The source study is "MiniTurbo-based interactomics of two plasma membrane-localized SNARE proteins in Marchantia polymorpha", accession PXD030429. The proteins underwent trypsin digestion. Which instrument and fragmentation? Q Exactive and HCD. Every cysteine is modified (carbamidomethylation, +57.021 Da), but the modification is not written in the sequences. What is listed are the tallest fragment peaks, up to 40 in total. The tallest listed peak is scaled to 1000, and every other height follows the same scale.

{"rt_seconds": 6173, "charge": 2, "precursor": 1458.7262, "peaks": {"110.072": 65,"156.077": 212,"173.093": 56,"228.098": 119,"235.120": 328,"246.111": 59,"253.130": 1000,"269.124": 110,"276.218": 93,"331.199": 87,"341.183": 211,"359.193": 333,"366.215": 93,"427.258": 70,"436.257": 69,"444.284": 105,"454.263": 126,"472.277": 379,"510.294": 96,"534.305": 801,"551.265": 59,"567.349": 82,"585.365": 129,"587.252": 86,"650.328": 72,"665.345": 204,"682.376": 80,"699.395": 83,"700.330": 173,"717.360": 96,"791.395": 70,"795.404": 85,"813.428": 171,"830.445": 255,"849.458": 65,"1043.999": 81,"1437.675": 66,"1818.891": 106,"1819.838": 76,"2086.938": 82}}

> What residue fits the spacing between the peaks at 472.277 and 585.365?
Here the gap is 113.088, a match for leucine or isoleucine (L/I) with its residue mass of 113.084.

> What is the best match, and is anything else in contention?
  GSTLIINMPGNPNAVAECLDALMPALPH | 0.99

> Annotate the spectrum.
{"110.072": "imm H", "156.077": "y1+", "228.098": "b3-H2O+", "235.120": "y2-H2O+", "246.111": "b3+", "253.130": "y2+", "269.124": "int(PGN)", "331.199": "a4+", "341.183": "b4-H2O+", "359.193": "b4+", "366.215": "y3+", "444.284": "a5+", "454.263": "b5-H2O+", "472.277": "b5+", "534.305": "y5+", "567.349": "b6-H2O+", "585.365": "b6+", "665.345": "y6+", "682.376": "b7-NH3+", "795.404": "y15-H2O++", "813.428": "b8-NH3+", "830.445": "b8+", "849.458": "y8+", "1043.999": "y20++", "1437.675": "y13+", "1818.891": "y17+"}

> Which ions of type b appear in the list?
b3, b4, b5, b6 and b8.

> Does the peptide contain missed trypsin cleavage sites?
Missed cleavages: none.